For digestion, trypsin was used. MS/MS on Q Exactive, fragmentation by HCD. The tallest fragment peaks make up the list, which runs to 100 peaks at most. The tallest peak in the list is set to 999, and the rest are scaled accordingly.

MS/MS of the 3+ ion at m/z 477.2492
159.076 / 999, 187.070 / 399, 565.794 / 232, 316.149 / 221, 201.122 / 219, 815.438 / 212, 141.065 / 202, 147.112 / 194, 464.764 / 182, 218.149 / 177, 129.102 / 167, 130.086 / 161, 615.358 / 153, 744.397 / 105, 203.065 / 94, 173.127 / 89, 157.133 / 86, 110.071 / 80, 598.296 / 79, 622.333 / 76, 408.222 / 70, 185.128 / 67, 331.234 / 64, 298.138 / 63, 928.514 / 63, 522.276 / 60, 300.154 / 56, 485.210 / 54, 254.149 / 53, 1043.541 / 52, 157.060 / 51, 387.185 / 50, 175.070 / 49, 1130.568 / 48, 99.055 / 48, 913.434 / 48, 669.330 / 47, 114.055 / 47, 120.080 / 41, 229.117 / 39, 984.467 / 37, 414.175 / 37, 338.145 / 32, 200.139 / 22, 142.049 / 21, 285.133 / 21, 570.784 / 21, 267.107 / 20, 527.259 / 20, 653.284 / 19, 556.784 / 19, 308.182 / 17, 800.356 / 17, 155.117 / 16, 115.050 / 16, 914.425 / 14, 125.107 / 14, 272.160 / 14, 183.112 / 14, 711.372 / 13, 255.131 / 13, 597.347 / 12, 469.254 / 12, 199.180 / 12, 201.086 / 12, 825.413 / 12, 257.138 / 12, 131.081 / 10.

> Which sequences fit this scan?
DALSDLAEHFLAK
ID confidence: very strong

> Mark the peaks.
y1	147.112
y2	218.149
y3	331.234
y5	615.358
y5^2	308.182
y6	744.397
y7	815.438
y7^2	408.222
y8	928.514
y8^2	464.764
y9	1043.541
y9^2	522.276
y10	1130.568
y10^2	565.794
y11^2	622.333
b2	187.070
b3	300.154
b4	387.185
y1-H2O	129.102
y1-NH3	130.086
y2-H2O	200.139
y2-NH3	201.122
y10-H2O^2	556.784
a2	159.076
a3	272.160
AL-CO internal	157.133
SD-CO internal	175.070
AL internal	185.128
AE internal	201.086
SD internal	203.065
DL internal	229.117
HF-CO internal	257.138
EH internal	267.107
HF internal	285.133
LSD-H2O internal	298.138
LSD internal	316.149
AEH internal	338.145
EHF internal	414.175
HFLA internal	469.254
AEHF internal	485.210
EHFL internal	527.259
imm(H)	110.071
imm(F)	120.080

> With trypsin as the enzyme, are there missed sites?
Zero missed sites.

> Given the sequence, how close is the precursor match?
By calculation the m/z is 477.2489, which means an error of +0.6 ppm.

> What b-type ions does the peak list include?
b2, b3 and b4.